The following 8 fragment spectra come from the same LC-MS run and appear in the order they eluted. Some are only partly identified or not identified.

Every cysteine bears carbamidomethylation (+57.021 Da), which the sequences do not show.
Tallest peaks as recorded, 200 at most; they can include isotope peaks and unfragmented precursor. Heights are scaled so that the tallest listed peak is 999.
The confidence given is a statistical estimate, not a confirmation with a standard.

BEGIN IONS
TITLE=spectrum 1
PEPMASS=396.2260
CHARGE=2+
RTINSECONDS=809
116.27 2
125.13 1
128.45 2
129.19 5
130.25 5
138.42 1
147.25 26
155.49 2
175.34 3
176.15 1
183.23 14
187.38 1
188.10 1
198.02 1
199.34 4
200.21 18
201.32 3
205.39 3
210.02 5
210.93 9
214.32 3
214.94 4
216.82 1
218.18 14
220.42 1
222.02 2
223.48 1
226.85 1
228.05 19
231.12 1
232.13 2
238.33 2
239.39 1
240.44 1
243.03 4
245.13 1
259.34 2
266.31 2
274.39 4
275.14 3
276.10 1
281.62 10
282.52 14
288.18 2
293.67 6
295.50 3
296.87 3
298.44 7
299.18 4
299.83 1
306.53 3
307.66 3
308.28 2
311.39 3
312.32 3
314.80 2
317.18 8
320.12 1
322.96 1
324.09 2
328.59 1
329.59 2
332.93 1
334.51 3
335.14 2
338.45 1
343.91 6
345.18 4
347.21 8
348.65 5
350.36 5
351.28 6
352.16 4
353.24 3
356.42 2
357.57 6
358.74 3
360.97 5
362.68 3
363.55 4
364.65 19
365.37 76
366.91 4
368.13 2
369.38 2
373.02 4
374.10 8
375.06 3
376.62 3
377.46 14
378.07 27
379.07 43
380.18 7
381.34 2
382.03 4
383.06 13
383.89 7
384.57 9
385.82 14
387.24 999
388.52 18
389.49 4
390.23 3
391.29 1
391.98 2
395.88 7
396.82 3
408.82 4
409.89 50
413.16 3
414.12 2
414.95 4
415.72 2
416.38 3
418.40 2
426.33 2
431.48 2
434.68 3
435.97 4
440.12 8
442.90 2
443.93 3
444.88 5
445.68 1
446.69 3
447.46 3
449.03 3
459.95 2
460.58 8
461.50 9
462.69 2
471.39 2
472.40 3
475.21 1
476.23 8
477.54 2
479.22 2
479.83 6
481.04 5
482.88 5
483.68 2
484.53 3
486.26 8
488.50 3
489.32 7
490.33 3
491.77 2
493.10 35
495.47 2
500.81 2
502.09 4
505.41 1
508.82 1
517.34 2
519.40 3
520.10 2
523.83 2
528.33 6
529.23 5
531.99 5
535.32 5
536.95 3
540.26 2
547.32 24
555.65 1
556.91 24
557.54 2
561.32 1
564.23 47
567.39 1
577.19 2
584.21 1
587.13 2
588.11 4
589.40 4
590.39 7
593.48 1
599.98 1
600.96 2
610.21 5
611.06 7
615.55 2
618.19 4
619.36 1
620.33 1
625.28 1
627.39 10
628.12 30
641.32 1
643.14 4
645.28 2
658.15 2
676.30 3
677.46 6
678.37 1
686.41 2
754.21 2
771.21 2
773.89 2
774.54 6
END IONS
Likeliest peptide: QVAQFAK (90%)
Identified fragments: 387.24: p-H2O++, 365.37: y3, 564.23: y5, 493.10: y4, 628.12: b6-NH3, 147.25: y1, 547.32: y5-NH3

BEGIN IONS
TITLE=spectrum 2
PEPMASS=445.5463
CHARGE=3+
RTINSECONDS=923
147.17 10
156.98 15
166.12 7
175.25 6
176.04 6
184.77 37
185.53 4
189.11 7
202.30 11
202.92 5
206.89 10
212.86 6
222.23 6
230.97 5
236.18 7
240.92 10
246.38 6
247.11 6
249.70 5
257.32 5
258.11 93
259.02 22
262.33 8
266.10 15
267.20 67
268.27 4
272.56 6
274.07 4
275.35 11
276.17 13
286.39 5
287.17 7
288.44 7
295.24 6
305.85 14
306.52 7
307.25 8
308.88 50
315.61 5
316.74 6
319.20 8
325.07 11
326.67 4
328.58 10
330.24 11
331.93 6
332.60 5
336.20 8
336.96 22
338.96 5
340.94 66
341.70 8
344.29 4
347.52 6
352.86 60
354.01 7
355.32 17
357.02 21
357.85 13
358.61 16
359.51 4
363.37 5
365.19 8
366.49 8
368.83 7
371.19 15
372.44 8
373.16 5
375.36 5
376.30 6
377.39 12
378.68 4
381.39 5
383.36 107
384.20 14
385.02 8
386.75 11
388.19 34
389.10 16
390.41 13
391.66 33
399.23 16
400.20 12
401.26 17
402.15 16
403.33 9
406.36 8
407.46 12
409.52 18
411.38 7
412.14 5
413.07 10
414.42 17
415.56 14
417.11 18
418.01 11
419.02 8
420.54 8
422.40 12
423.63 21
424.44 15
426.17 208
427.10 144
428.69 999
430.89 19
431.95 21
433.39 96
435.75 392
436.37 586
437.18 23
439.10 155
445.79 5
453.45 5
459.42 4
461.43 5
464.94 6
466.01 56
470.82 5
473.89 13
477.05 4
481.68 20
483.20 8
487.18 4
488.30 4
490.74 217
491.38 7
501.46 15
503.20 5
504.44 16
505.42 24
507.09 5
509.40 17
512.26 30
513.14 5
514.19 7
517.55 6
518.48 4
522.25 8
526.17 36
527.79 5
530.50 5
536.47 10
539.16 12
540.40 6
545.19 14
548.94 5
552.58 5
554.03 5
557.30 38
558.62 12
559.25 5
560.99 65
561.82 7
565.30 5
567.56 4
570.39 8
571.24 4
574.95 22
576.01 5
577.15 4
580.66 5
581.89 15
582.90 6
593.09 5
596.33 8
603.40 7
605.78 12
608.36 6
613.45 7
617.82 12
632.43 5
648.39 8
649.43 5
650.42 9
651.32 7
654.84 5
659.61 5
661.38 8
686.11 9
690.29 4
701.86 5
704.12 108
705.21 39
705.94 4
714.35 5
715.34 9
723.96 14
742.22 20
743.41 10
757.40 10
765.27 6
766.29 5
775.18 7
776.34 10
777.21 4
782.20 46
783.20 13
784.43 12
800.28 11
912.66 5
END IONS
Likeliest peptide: EGPAEDFANKEK (75%); else other (25%)
Identified fragments: 490.74: y8++, 426.17: y7++, 258.11: y2-H2O, 526.17: y9++, 574.95: y10++

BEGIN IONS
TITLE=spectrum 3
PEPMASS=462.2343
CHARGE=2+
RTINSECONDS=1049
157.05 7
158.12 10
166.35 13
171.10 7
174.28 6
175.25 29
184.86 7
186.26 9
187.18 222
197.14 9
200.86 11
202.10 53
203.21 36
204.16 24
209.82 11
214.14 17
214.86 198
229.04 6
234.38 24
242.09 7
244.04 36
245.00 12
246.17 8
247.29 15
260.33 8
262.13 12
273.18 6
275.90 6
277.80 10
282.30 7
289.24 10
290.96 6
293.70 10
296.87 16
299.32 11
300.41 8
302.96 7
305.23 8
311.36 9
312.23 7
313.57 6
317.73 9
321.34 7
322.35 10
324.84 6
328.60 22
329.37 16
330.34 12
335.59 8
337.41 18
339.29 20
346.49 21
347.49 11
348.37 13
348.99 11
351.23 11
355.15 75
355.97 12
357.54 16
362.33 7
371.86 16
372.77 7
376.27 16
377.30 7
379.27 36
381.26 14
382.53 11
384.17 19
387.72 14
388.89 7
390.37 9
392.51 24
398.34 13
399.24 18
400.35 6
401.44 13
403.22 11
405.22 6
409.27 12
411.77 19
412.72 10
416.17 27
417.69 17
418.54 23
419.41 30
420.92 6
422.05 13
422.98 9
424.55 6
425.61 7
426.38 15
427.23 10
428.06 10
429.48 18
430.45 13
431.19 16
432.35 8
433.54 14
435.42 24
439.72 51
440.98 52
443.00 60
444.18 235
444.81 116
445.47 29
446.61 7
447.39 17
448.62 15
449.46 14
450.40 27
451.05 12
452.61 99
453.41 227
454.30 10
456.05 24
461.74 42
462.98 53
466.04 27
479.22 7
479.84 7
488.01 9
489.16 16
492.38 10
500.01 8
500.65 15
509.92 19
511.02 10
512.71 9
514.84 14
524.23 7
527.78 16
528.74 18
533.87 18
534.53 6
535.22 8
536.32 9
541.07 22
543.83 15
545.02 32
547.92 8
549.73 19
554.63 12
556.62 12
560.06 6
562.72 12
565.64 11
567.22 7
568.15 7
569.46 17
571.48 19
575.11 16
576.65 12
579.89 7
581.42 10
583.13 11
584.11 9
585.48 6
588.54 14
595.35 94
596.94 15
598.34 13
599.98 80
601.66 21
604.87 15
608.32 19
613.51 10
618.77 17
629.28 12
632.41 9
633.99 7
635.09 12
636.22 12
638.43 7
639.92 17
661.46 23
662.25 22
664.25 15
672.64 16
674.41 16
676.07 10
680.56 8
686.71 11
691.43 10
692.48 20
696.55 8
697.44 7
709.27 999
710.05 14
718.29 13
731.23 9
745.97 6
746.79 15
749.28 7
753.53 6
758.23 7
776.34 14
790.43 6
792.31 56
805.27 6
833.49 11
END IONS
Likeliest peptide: TLNESGFR (75%); else other (25%)
Identified fragments: 709.27: y6, 453.41: p-H2O++, 187.18: a2, 214.86: b2, 595.35: y5, 379.27: y3, 175.25: y1

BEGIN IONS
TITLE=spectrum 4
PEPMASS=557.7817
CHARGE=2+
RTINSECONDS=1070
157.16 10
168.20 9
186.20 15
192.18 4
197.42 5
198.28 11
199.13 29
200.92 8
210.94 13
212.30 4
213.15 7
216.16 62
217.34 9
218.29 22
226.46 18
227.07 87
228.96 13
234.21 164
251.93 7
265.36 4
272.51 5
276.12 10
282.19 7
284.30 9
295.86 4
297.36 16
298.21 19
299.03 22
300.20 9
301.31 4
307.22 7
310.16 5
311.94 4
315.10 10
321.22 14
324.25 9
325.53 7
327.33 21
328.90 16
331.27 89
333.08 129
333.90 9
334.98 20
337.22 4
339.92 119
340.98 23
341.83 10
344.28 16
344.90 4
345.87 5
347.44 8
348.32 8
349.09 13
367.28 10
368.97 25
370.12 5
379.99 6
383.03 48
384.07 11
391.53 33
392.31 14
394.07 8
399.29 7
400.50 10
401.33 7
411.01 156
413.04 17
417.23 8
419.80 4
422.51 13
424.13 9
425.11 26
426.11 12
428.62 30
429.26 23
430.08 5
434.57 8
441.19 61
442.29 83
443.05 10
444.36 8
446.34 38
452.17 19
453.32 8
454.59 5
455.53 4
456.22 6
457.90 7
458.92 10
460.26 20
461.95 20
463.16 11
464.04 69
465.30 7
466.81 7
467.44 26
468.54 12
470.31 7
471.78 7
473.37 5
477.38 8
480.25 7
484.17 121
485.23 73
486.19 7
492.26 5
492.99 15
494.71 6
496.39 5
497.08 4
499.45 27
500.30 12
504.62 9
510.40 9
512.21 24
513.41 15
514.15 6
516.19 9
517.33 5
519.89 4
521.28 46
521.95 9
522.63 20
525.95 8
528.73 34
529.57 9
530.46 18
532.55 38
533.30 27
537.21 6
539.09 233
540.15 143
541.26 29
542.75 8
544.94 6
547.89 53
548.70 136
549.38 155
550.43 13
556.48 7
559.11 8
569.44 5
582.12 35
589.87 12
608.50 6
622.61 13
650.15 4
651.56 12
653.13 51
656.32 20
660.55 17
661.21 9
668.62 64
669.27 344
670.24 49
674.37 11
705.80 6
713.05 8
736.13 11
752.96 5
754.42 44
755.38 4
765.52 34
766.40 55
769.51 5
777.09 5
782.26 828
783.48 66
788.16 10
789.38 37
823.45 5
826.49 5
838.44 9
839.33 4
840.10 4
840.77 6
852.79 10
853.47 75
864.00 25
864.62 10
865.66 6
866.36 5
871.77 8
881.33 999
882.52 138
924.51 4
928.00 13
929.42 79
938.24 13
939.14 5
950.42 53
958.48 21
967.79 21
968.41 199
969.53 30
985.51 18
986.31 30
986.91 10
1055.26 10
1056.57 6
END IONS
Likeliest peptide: QSGGHVSIDSK (70%); else other (30%)
Identified fragments: 881.33: b9, 968.41: b10, 234.21: y2, 549.38: y5, 548.70: p-H2O++, 331.27: y3-H2O, 853.47: a9, 766.40: b8, 950.42: b10-H2O, 199.13: b2-NH3, 550.43: y5 13C

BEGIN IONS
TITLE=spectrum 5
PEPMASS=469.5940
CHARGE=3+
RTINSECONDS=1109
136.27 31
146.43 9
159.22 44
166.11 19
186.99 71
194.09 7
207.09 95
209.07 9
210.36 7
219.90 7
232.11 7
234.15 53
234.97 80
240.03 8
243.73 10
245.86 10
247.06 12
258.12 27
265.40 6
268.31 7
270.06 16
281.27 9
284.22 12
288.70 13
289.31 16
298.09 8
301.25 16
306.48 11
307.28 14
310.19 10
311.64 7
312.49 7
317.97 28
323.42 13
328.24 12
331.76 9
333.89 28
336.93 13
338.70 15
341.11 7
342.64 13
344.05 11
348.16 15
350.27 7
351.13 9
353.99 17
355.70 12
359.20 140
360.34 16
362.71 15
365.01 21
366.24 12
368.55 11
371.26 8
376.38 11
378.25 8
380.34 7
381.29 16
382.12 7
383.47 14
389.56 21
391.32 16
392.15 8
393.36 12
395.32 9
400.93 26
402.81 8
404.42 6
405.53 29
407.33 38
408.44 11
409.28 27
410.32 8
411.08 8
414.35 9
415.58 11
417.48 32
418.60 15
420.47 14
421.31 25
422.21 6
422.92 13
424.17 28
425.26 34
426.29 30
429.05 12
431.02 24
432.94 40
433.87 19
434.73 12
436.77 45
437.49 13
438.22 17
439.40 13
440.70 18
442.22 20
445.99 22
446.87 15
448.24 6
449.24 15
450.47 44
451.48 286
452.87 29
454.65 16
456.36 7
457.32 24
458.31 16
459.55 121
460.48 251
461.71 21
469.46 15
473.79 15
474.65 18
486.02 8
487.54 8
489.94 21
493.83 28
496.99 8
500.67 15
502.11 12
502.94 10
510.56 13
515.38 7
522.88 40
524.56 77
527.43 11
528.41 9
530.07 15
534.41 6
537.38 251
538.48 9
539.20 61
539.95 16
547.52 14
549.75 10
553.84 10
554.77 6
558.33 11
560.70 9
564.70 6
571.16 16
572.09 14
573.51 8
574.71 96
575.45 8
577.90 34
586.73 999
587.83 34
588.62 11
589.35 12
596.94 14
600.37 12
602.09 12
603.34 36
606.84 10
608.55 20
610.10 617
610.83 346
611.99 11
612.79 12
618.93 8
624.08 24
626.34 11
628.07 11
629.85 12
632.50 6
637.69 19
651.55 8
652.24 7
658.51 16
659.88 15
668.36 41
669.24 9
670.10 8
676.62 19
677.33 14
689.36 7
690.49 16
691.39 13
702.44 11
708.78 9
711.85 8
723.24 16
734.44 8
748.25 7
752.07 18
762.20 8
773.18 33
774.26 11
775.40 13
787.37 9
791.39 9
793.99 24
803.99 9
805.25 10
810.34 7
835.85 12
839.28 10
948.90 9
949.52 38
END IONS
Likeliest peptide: AYVSETGKIVPSR (75%); else other (25%)
Identified fragments: 586.73: y11++, 537.38: y10++, 359.20: y3, 207.09: a2, 234.97: b2, 668.36: y12++, 949.52: b9, 493.83: y9++, 421.31: b4, 360.34: y3 13C, 422.21: b4 13C

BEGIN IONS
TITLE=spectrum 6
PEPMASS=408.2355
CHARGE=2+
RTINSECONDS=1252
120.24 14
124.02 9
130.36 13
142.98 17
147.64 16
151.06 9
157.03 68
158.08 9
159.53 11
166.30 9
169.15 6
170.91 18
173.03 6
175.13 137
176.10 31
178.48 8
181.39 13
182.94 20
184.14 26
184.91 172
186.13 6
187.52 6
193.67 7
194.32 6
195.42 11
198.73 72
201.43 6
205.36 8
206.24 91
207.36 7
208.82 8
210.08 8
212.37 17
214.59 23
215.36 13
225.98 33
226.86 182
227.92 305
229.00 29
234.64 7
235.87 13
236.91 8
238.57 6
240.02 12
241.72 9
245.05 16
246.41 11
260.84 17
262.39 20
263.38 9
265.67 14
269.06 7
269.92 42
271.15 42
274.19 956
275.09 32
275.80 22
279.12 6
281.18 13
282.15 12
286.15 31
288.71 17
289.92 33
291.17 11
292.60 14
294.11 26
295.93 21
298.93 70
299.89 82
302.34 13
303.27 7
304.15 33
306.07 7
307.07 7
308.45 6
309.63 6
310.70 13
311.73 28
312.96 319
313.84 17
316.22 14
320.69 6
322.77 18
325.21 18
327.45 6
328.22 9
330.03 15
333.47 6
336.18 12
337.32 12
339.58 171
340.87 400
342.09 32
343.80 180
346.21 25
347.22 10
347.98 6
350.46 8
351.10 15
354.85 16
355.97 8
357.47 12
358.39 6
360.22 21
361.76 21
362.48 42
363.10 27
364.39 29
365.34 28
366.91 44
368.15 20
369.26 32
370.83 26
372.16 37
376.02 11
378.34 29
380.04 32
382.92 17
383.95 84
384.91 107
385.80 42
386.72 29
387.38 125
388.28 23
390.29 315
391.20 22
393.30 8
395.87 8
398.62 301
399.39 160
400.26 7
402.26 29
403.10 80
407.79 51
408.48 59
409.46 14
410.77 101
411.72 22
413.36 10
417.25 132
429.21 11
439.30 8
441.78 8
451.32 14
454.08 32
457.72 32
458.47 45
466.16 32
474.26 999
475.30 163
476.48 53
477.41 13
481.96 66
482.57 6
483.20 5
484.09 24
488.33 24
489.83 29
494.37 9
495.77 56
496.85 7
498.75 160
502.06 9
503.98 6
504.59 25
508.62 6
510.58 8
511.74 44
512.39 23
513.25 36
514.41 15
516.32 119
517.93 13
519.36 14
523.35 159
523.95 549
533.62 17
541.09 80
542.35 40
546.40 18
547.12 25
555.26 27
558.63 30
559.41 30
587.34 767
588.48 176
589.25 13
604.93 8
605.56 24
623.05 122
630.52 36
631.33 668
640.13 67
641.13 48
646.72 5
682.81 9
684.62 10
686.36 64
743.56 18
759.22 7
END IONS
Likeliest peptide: ALDVIER (55%); else EDIAIVR (20%); else other (25%)
Identified fragments (best match): 631.33: y5, 175.13: y1, 417.25: y3, 516.32: y4, 304.15: y2, 286.15: y2-H2O, 512.39: b5

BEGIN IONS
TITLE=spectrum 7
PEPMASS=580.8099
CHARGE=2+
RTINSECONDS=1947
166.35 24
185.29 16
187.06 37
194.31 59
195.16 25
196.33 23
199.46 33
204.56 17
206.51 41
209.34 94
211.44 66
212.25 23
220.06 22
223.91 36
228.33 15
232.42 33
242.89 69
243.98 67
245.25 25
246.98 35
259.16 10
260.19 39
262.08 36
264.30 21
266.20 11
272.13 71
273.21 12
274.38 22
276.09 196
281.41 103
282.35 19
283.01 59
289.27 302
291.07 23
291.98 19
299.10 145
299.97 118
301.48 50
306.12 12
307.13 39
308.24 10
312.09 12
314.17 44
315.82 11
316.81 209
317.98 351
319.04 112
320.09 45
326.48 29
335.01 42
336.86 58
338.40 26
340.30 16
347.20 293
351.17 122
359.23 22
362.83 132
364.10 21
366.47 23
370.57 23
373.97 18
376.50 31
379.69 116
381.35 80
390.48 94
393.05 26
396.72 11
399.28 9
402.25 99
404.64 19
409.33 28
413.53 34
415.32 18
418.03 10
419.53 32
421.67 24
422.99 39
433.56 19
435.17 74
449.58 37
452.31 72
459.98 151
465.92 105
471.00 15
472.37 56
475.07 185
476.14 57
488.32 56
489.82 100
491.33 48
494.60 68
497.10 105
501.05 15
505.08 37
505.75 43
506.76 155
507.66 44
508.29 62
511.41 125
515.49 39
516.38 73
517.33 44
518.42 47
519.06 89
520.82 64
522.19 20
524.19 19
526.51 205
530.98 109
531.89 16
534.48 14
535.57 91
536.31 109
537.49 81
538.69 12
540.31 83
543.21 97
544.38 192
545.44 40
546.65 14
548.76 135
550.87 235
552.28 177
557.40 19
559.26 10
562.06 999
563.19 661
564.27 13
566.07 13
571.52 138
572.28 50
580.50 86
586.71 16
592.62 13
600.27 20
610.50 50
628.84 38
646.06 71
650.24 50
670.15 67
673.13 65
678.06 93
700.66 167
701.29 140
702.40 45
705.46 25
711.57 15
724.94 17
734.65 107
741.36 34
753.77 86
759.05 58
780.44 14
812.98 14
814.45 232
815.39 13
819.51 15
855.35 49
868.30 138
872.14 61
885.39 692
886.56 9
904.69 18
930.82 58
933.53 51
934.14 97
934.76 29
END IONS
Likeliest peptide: M(+15.99)QALDALLNR (98%)
Identified fragments: 885.39: y8, 289.27: y2, 347.20: b3, 814.45: y7, 276.09: b2, 701.29: y6, 351.17: y6++, 402.25: y3, 702.40: y6 13C, 741.36: b7-H2O, 815.39: y7 13C, 886.56: y8 13C

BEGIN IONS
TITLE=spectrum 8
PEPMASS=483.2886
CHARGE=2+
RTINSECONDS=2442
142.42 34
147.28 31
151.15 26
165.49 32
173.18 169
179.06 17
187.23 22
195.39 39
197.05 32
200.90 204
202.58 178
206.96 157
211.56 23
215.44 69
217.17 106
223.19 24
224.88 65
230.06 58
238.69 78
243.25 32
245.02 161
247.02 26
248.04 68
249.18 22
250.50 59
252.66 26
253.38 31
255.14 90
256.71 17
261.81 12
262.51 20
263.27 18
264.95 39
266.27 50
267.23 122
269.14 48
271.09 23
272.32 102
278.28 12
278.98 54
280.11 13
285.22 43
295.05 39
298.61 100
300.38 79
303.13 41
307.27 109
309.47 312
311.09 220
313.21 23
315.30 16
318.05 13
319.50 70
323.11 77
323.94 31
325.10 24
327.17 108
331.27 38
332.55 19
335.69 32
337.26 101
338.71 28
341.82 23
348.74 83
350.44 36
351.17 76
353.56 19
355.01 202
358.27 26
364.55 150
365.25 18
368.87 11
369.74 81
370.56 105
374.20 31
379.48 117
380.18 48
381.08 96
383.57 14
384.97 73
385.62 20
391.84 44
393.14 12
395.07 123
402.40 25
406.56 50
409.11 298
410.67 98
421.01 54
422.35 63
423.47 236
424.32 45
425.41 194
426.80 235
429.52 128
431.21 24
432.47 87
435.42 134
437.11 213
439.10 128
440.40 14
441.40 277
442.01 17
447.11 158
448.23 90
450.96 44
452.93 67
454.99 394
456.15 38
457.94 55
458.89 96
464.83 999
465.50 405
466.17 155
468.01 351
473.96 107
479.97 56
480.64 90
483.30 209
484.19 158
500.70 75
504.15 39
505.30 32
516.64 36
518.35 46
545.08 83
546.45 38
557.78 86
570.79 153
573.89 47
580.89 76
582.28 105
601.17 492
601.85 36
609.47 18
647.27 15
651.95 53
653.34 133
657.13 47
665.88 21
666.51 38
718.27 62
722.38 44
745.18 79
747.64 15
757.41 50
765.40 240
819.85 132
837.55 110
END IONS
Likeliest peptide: SLVSLFATK (40%); else other (60%)
Identified fragments: 765.40: y7, 200.90: b2, 173.18: a2, 466.17: y4, 248.04: y2, 718.27: b7

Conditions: Digestion of the proteins employed trypsin. Which instrument and fragmentation? LTQ Orbitrap and CID. Fragment tolerance: 0.5 m/z.